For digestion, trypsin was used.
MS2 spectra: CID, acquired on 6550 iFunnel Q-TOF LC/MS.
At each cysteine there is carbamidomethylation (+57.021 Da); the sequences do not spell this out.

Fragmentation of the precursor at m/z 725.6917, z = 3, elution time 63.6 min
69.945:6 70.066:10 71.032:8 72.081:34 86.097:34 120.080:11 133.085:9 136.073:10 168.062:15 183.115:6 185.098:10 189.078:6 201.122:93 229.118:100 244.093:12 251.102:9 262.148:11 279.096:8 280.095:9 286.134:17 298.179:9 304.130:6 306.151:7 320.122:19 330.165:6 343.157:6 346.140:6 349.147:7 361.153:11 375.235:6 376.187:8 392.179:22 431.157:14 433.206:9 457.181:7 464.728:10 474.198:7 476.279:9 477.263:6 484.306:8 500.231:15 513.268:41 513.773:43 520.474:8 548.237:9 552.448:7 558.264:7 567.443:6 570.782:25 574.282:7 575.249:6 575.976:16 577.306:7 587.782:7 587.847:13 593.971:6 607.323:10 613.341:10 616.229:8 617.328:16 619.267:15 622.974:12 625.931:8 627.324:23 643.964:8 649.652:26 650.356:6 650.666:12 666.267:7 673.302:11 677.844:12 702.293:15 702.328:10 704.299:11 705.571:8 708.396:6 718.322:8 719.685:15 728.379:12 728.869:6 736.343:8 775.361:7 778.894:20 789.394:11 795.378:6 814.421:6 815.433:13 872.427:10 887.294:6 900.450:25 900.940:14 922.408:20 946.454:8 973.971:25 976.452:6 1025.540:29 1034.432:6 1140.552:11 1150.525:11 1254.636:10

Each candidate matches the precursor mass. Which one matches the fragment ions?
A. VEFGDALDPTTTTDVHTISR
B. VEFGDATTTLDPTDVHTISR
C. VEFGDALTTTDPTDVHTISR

The answer is VEFGDATTTLDPTDVHTISR, option B.

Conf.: secure
Fragment annotation: 70.066 Imm-P, 72.081 Imm-V, 86.097 Imm-L/I, 120.080 Imm-F, 201.122 a(2), 229.118 b(2), 244.093 int(GDA), 262.148 y(2), 320.122 int(FGD), 330.165 int(TLD), 375.235 y(3), 376.187 b(3), 433.206 b(4), 476.279 y(4), 513.268 y(9)^2, 513.773 y(9)^2 M+1, 548.237 b(5), 570.782 y(10)^2, 613.341 y(5), 619.267 b(6), 627.324 y(11)^2, 649.652 y(18)^3, 677.844 y(12)^2, 702.293 b(7)-H2O, 719.685 p-H2O^3, 728.379 y(13)^2, 778.894 y(14)^2, 814.421 y(15)^2, 900.450 y(17)^2, 922.408 b(9), 973.971 y(18)^2, 1025.540 y(9), 1140.552 y(10), 1150.525 b(11)